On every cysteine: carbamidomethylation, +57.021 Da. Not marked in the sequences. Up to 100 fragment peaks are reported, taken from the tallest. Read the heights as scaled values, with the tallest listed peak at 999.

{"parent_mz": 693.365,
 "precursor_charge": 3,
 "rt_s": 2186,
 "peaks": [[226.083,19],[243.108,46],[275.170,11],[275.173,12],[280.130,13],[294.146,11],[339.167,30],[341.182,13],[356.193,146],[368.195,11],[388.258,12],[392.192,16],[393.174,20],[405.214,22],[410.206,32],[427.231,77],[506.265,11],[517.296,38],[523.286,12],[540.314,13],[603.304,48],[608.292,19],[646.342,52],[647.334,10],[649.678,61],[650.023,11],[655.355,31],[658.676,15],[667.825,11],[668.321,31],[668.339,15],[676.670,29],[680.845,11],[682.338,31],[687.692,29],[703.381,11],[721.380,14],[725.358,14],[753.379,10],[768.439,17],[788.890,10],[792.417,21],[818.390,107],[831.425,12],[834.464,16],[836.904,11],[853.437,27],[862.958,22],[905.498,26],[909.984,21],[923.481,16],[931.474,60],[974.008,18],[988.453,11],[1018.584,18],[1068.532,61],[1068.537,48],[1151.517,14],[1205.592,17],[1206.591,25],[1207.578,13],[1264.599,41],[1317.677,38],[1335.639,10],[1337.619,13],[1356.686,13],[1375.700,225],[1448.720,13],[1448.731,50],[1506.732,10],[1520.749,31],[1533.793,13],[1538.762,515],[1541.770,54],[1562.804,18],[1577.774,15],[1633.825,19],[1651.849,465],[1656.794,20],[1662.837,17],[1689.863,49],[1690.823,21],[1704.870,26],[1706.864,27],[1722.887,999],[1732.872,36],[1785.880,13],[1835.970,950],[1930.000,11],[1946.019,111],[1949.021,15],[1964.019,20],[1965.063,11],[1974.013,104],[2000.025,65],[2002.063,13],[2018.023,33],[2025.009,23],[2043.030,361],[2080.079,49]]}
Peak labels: 275.17 (y(2) +QK) | 388.26 (y(3) +I) | 517.30 (y(4) +E) | 646.34 (y(5) +E) | 818.39 (y(7) +GD) | 931.47 (y(8) +L) | 1068.53 (y(9) +H) | 1205.59 (y(10) +H) | 603.30 (y(10)^2) | 1375.70 (y(12) +GI) | 1538.76 (y(13) +Y) | 1651.85 (y(14) +I) | 1722.89 (y(15) +A) | 1835.97 (y(16) +L) | 1964.02 (y(17) +Q) | 243.11 (b(2) +NQ) | 356.19 (b(3) +L) | 427.23 (b(4) +A) | 540.31 (b(5) +I) | 703.38 (b(6) +Y) | 1690.82 (b(15)) | 1520.75 (y(13)-18) | 1633.83 (y(14)-18) | 1704.87 (y(15)-18) | 853.44 (y(15)-17^2) | 909.98 (y(16)-17^2) | 1946.02 (y(17)-18) | 974.01 (y(17)-17^2) | 226.08 (b(2)-17) | 339.17 (b(3)-17) | 410.21 (b(4)-17) | 523.29 (b(5)-17) | 836.90 (b(15)-18^2) | 1785.88 (b(16)-18) | 1662.84 (a(15)) | 687.69 (parent-17^3) | 405.21 (int AIYG) | 1206.59 (y(10) isotope)
First choice: NQLAIYGIHHLGDEEIQK
Confidence in the match: very strong, 99%
Modifications: none; Intensity explained: 71%; Bond coverage: 14 of 17

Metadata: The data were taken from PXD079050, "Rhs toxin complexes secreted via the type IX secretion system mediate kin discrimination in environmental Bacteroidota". Taxon: Chryseobacterium nematophagum. Recorded for this sample: material: culture supernatant (secreted proteins); time: overnight culture; extract: TCA precipitation. Peptides were generated by digestion with trypsin. MS instrument: timsTOF HT.